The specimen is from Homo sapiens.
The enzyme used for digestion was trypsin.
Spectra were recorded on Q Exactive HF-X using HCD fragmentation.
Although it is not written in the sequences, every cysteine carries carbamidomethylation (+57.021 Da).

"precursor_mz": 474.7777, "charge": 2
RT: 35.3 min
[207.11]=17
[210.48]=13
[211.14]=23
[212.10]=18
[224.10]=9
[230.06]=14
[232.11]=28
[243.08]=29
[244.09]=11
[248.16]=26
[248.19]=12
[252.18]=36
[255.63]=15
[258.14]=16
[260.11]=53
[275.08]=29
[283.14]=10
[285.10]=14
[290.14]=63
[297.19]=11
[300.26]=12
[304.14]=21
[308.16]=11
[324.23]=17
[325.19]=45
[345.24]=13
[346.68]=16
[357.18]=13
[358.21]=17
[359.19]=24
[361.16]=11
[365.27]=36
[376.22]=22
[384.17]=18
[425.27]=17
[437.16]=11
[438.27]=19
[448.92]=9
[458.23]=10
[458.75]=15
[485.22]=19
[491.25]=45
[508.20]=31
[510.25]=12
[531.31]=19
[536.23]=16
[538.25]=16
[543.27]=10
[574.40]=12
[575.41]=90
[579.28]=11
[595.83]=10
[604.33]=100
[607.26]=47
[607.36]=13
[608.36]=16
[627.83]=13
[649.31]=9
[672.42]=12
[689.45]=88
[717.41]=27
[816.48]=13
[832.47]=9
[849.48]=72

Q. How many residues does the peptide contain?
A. 8 residues.

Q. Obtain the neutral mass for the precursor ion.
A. 947.541 Da = 2 × (m/z − 1.00728).

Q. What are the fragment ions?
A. 252.18 [y2], 365.27 [y3], 575.41 [y5], 689.45 [y6], 849.48 [y7], 260.11 [b2], 672.42 [y6-NH3], 232.11 [a2], 324.23 [internal-PII], 325.19 [internal-NPI], 438.27 [internal-NPII], 485.22 [internal-CNPI]

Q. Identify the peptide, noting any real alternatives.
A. VCNPIITK[Label:2H(4)]
Certainty: almost certain
Lower-ranked matches: -

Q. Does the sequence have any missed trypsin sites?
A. It has none.

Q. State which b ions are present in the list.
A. b2.